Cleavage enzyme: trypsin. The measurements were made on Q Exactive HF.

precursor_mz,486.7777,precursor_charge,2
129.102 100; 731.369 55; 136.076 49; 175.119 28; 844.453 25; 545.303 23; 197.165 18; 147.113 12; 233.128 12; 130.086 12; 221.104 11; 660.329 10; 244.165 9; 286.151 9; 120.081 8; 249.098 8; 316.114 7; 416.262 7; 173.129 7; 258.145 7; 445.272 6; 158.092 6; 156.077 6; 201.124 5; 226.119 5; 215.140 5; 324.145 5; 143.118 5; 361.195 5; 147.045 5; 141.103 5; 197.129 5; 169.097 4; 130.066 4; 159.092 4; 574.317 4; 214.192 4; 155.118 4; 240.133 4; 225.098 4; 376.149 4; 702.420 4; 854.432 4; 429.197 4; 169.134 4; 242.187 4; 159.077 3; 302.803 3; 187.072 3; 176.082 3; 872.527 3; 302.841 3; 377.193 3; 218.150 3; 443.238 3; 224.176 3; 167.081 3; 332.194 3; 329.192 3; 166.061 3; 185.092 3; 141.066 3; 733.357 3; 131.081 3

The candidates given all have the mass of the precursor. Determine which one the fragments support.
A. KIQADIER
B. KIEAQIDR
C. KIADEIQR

C, which is KIADEIQR. Matched fragment ions of the b and y series: 4 for A, 4 for B and 7 for C.

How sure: 99%
Fragment ions: 175.119 [y1 +R], 416.262 [y3 +IQ], 545.303 [y4 +E], 660.329 [y5 +D], 731.369 [y6 +A], 844.453 [y7 +I], 242.187 [b2 +KI], 158.092 [y1-NH3], 286.151 [y2-NH3], 224.176 [b2-H2O], 214.192 [a2], 316.114 [internal ADE], 429.197 [internal IADE]